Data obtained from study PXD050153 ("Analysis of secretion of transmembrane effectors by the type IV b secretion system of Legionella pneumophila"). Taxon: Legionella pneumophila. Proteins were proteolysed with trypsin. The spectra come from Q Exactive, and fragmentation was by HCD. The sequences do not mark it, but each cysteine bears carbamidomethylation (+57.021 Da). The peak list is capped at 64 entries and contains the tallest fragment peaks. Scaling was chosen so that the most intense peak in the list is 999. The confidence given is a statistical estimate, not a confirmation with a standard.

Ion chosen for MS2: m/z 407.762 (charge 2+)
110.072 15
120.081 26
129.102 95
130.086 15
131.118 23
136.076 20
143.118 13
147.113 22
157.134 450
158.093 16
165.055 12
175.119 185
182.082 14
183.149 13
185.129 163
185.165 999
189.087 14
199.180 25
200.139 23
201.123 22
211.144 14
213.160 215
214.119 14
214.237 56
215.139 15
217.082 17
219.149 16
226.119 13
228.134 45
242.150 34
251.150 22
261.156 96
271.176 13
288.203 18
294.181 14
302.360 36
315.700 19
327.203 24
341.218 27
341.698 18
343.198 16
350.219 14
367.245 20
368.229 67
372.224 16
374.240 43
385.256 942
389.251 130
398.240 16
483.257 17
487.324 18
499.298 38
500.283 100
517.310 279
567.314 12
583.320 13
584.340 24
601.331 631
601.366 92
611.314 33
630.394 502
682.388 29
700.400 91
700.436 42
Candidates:
1. ALLQTLR (leaning)
2. AIIQTLR (doubtful)
Mass alone cannot separate the I and L versions.
Neutral mass: 813.509 Da
Peaks accounted for for the first candidate: 157.134 [a2]; 158.093 [y1-NH3]; 175.119 [y1]; 185.129 [b2]; 271.176 [y2-NH3]; 288.203 [y2]; 315.700 [y5++]; 343.198 [LQT internal]; 372.224 [y3-NH3]; 389.251 [y3]; 499.298 [y4-H2O]; 500.283 [y4-NH3]; 517.310 [y4]; 630.394 [y5]